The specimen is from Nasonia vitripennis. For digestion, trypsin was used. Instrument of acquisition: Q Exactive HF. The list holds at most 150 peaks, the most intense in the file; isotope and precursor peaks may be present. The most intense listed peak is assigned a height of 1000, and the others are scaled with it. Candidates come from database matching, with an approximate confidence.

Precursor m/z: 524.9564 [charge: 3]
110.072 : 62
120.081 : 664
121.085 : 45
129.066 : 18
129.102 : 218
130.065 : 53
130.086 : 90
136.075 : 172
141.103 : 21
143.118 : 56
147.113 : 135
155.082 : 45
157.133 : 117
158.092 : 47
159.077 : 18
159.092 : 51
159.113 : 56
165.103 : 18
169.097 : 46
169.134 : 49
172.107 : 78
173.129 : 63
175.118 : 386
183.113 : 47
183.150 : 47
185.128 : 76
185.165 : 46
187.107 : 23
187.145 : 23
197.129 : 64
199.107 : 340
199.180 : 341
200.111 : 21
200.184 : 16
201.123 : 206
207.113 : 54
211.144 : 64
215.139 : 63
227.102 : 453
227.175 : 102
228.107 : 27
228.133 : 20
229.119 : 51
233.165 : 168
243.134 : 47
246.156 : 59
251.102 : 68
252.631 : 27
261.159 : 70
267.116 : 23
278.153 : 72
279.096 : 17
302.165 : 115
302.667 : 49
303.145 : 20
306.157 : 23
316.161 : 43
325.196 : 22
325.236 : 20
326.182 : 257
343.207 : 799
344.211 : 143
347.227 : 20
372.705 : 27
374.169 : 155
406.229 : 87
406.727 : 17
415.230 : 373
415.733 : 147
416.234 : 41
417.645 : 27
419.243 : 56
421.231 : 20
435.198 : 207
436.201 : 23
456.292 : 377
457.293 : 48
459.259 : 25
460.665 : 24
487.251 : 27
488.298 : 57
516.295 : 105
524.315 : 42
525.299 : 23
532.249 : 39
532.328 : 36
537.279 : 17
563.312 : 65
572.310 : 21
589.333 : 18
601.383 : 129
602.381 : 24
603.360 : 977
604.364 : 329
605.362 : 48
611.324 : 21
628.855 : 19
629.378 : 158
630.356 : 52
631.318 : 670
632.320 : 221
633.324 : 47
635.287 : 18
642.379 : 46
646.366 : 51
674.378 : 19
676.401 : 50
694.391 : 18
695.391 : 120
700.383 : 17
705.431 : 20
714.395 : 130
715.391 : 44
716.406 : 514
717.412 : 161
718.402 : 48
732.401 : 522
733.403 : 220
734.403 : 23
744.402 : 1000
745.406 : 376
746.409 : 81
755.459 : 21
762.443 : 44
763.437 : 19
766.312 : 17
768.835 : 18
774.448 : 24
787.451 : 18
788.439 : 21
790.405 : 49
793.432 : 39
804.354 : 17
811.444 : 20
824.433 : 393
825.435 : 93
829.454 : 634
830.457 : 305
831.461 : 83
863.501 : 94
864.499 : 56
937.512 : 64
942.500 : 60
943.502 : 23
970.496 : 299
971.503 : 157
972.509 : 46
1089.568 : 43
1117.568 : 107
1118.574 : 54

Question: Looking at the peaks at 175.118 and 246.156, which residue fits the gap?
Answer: The observed gap, 71.038, agrees with the residue mass of alanine (A), 71.037.

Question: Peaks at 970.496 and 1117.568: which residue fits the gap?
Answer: The gap equals 147.072 and corresponds to phenylalanine (F), which has a residue mass of 147.068.

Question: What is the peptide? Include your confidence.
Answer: DYRPVLPEFLPAR (high)

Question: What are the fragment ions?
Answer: 120.08: immonium F, 121.09: immonium F iso1, 136.08: immonium Y, 141.10: internal PA-CO, 158.09: y1-NH3, 169.10: internal PA, 169.13: internal PV-CO, 172.11: y3^2, 175.12: y1, 183.15: internal LP-CO, 197.13: internal PV, 199.11: internal PE-CO, 200.11: internal PE-CO iso1, 211.14: internal LP, 227.10: internal PE, 228.11: internal PE iso1, 233.17: internal FL-CO, 246.16: y2, 251.10: a2, 261.16: internal FL, 279.10: b2, 316.16: b5^2, 325.20: y3-H2O, 326.18: y3-NH3, 343.21: y3, 344.21: y3 iso1, 372.71: b6^2, 374.17: internal PEF, 406.23: y7-H2O^2, 406.73: y7-H2O^2 iso1, 415.23: y7^2, 415.73: y7^2 iso1, 416.23: y7^2 iso2, 421.23: b7^2, 435.20: b3, 436.20: b3 iso1, 456.29: y4, 457.29: y4 iso1, 487.25: internal LPEF, 516.30: internal YRPV, 532.25: b4, 603.36: y5, 604.36: y5 iso1, 605.36: y5 iso2, 631.32: b5, 632.32: b5 iso1, 633.32: b5 iso2, 714.40: y6-H2O, 716.41: a6, 717.41: a6 iso1, 732.40: y6, 733.40: y6 iso1, 734.40: y6 iso2, 744.40: b6, 745.41: b6 iso1, 746.41: b6 iso2, 811.44: y7-H2O, 824.43: b7-NH3, 825.44: b7-NH3 iso1, 829.45: y7, 830.46: y7 iso1, 831.46: y7 iso2, 942.50: a8, 943.50: a8 iso1, 970.50: b8, 971.50: b8 iso1, 972.51: b8 iso2, 1089.57: a9, 1117.57: b9, 1118.57: b9 iso1

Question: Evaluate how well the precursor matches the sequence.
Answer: m/z calculated: 524.9559. Resulting error: +0.9 ppm.

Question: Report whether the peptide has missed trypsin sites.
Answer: No missed sites.

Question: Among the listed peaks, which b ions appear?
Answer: b2, b3, b4, b5, b6, b7, b8 and b9.

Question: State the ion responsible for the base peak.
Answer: The peak at m/z 744.402 is b6: the first 6 residues (DYRPVL), charge 1+.